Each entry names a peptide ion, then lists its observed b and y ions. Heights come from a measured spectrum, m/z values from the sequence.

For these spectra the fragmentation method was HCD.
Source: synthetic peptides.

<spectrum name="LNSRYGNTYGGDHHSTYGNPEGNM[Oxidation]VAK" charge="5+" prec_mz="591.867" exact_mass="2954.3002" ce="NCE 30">
<mz>431.210 635.318 698.972 764.361 861.413 683.962 906.443 990.933 805.395 660.958 228.134 453.725 147.113 218.150 578.297 786.851 830.367 880.890 587.596 691.352 692.314 731.323 831.359 317.218 718.321 464.254 1047.954 1298.576 1435.635</mz>
<i>100 94 49 25 21 17 17 17 12 11 9 9 8 8 8 7 7 7 6 5 5 5 5 4 3 2 2 2 2</i>
<label>"y8^2" "y6" "b19^3" "y7" "y8" "y19^3" "b8" "b18^2" "b7" "b18^3" "b2" "b8^2" "y1" "y2" "y5" "b14^2" "b15^2" "b16^2" "b16^3" "b6" "y13^2" "b20^3" "b23^3" "y3" "b13^2" "y4" "b19^2" "b12" "b13"</label>
</spectrum>

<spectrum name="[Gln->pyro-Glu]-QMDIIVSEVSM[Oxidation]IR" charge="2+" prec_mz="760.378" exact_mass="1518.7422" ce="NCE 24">
<mz>837.413 936.482 471.191 584.275 683.343 1049.566 522.270 621.339 750.381 175.119 288.203 435.238 358.107 770.375 998.486 525.287</mz>
<i>100 96 81 80 45 41 27 23 18 16 12 9 7 7 5 4</i>
<label>"y7" "y8" "b4" "b5" "b6" "y9" "y4" "y5" "y6" "y1" "y2" "y3" "b3" "b7" "b9" "y9^2"</label>
</spectrum>

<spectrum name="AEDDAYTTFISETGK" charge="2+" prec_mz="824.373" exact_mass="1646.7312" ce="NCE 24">
<mz>983.504 1146.568 882.457 521.257 502.178 201.087 781.409 1447.659 431.141 634.341 1217.605 665.241 316.114 305.182 1332.632 204.134 434.225 766.289 867.337 1014.405 1127.489 147.113 724.333</mz>
<i>100 77 46 42 35 32 31 26 22 21 20 19 14 13 12 8 7 7 4 4 4 2 1</i>
<label>"y9" "y10" "y8" "y5" "b5" "b2" "y7" "y13" "b4" "y6" "y11" "b6" "b3" "y3" "y12" "y2" "y4" "b7" "b8" "b9" "b10" "y1" "y13^2"</label>
</spectrum>

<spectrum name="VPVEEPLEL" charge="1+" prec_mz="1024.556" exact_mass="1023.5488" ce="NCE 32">
<mz>554.282 471.281 425.239 197.128 296.197 261.145 764.419 893.461 651.335 925.488 374.229 600.324 729.367</mz>
<i>100 96 56 52 18 14 14 14 13 10 7 7 2</i>
<label>"b5" "y4" "b4" "b2" "b3" "y2" "b7" "b8" "b6" "y8" "y3" "y5" "y6"</label>
</spectrum>

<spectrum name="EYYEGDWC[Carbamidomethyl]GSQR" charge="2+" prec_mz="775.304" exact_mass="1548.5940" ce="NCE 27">
<mz>965.389 293.113 1094.432 793.341 607.262 1257.495 447.231 629.251 908.368 456.177 175.119 390.210 303.178 547.720 585.219 710.783 483.198 943.347</mz>
<i>100 62 56 40 38 38 33 24 21 11 7 7 6 5 4 3 2 2</i>
<label>"y8" "b2" "y9" "y6" "y5" "y10" "y4" "y10^2" "y7" "b3" "y1" "y3" "y2" "y9^2" "b4" "y11^2" "y8^2" "b7"</label>
</spectrum>

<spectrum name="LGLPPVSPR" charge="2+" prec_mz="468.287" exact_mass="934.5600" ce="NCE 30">
<mz>326.692 652.378 555.325 278.166 822.483 171.113 284.197 458.272 359.204</mz>
<i>100 43 26 13 4 3 3 3 2</i>
<label>"y6^2" "y6" "y5" "y5^2" "y8" "b2" "b3" "y4" "y3"</label>
</spectrum>

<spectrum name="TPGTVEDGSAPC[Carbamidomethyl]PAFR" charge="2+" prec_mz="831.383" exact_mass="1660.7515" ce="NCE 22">
<mz>747.361 780.859 962.451 1206.521</mz>
<i>100 50 50 50</i>
<label>"y6" "y15^2" "y9" "y11"</label>
</spectrum>

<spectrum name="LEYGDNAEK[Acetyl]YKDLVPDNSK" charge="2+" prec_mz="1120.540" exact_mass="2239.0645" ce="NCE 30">
<mz>560.267 348.188 1680.812 243.134 999.476 659.336 887.447 463.215 1015.542 1178.605 234.145 772.420 831.920 1468.659 763.326 917.945 1348.711 1581.743 1062.474 147.113 892.368 1225.537 1662.833</mz>
<i>100 13 9 7 7 6 6 5 5 5 4 4 4 4 3 3 3 3 2 1 1 1 1</i>
<label>"y5" "y3" "b14" "b2" "y17^2" "y6" "y8" "y4" "y9" "y10" "y2" "y7" "y14^2" "b12" "b7" "y16^2" "y11" "b13" "b9" "y1" "b8" "b10" "y14"</label>
</spectrum>

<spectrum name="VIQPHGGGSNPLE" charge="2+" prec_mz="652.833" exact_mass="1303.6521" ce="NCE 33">
<mz>947.469 358.197 213.160 474.238 522.765 964.448 261.145 341.218 148.060 833.426 867.396 575.330 632.352 730.337 746.394 689.373 1092.507</mz>
<i>100 32 14 14 9 9 8 8 7 4 4 3 2 2 2 1 1</i>
<label>"b10" "y3" "b2" "b10^2" "b11^2" "y10" "y2" "b3" "y1" "b9" "y9" "b5" "b6" "y8" "b8" "b7" "y11"</label>
</spectrum>